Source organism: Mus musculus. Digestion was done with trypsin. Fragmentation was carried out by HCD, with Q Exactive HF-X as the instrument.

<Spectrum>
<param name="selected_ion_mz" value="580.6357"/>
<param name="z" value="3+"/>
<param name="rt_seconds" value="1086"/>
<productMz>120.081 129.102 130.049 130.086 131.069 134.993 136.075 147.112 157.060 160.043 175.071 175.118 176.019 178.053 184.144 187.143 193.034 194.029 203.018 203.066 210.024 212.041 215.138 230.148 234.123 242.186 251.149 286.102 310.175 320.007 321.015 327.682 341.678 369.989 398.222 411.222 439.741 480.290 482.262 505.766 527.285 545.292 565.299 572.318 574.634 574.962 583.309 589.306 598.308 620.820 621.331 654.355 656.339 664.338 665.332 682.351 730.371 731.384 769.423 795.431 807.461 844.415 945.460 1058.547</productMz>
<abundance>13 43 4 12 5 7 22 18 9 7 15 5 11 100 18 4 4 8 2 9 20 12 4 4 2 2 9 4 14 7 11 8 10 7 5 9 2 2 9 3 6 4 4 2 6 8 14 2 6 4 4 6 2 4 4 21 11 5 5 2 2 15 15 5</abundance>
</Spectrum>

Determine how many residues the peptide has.
15 residues long.

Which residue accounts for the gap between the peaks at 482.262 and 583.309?
A difference of 101.047 is observed; it matches threonine (T), residue mass 101.048.

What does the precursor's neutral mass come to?
From (m/z − 1.00728) × 3 we get 1738.885 Da.

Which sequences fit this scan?
DSTKLHLTNFTATYK (almost certain)

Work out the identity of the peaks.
[(120.081, "imm(F)"), (129.102, "y1-H2O"), (130.086, "y1-NH3"), (136.075, "imm(Y)"), (147.112, "y1"), (175.071, "a2"), (187.143, "int LT-CO"), (203.066, "b2"), (215.138, "int LT"), (230.148, "int TK"), (242.186, "int KL"), (251.149, "int LH"), (286.102, "b3-H2O"), (310.175, "y2"), (341.678, "b6 2+"), (398.222, "b7 2+"), (411.222, "y3"), (439.741, "b8-H2O 2+"), (480.290, "int TKLH"), (482.262, "y4"), (505.766, "b9 2+"), (527.285, "b5-H2O"), (545.292, "b5"), (565.299, "y5-H2O"), (574.634, "p-H2O 3+"), (574.962, "p-NH3 3+"), (583.309, "y5"), (589.306, "y10-H2O 2+"), (598.308, "y10 2+"), (620.820, "b11-H2O 2+"), (654.355, "a6"), (656.339, "b12-H2O 2+"), (664.338, "b6-H2O"), (665.332, "b12 2+"), (682.351, "b6"), (730.371, "y6"), (769.423, "y13 2+"), (795.431, "b7"), (844.415, "y7"), (945.460, "y8"), (1058.547, "y9")]

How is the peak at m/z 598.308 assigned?
Ion y10 2+ is the peak at m/z 598.308: the last 10 residues (HLTNFTATYK), charge 2+.

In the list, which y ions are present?
y1, y2, y3, y4, y5, y6, y7, y8, y9, y10 and y13.

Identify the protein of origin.
5-azacytidine-induced protein 2 (Azi2, Q9QYP6), residues 282 to 296.